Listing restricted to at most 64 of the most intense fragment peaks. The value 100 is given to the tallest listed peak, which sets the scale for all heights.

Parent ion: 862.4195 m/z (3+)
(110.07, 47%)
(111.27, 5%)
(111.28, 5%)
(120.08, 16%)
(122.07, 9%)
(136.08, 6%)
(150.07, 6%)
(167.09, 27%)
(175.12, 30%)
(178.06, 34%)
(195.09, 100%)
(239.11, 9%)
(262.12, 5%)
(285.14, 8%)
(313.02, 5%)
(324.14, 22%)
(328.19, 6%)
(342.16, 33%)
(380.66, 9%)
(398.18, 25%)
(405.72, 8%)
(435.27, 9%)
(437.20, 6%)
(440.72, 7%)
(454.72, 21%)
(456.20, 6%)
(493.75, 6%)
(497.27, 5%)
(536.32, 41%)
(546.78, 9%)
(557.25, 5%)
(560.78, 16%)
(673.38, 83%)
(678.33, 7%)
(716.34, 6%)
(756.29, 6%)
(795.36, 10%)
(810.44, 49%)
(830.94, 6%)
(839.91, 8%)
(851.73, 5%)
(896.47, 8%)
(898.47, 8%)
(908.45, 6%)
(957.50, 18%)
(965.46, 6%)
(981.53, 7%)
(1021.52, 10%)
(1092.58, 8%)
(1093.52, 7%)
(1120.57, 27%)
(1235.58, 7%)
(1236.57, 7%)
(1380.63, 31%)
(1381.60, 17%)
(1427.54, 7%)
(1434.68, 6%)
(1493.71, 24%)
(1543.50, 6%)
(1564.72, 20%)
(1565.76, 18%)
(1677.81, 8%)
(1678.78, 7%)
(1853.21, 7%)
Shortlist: {"[Acetyl]-HFNTTHLLALC[Carbamidomethyl]DYFHHTFIR": 0.90}
Modified residues: acetylation on the N-terminus and carbamidomethylation on C11; Formula: C120H169N33O30S; Matched intensity: 36%; Bond coverage: 8 of 19; Protein: Uncharacterized protein C8orf74 (C8orf74, Q6P047)
Fragment annotation: 175.12 = y1, 435.27 = y3, 536.32 = y4, 673.38 = y5, 810.44 = y6, 405.72 = y6++, 957.50 = y7, 1120.57 = y8, 560.78 = y8++, 1235.58 = y9, 328.19 = y5-H2O++, 110.07 = imm H, 120.08 = imm F, 136.08 = imm Y

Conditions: organism=Homo sapiens. Note that fragmentation was by HCD.